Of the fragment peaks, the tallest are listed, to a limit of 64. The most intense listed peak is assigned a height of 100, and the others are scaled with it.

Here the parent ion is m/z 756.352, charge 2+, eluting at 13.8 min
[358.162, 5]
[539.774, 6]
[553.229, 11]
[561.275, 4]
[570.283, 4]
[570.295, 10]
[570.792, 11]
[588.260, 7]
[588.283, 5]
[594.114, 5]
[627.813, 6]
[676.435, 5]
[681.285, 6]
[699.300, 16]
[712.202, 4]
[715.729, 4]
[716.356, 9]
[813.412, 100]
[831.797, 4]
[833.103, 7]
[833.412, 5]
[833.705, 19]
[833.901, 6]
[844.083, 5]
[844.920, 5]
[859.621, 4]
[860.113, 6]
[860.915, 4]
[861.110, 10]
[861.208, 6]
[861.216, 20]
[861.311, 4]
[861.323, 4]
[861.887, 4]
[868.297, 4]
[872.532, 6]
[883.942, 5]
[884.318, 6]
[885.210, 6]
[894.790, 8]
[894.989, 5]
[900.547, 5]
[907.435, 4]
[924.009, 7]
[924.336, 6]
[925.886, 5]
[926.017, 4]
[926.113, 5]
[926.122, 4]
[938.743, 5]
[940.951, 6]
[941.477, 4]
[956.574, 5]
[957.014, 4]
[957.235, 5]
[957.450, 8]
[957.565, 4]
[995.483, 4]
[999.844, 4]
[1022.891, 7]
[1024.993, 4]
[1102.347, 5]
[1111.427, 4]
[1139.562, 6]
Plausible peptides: {"EENPTQPPSREDL": "strong"}
PTMs: none
Calculated mass: 1510.6900 Da
Intensity explained: 34%
Bond coverage: 4 of 12
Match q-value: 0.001
Protein match: Protein disulfide isomerase Creld2 (Creld2, Q9CYA0)
Location: 338-350
Organism: Mus musculus
Peak identities: 358.162 -> y3-H2O; 553.229 -> b5-H2O; 561.275 -> y10-H2O++; 570.283 -> y10++; 681.285 -> b6-H2O; 699.300 -> b6; 716.356 -> y6; 813.412 -> y7; 941.477 -> y8; 1139.562 -> y10

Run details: Origin (species): Mus musculus. Sample conditions: material: pancreas; extract: endogenous peptide extract. The experiment did not involve protease digestion of the sample. Spectra were acquired on timsTOF HT.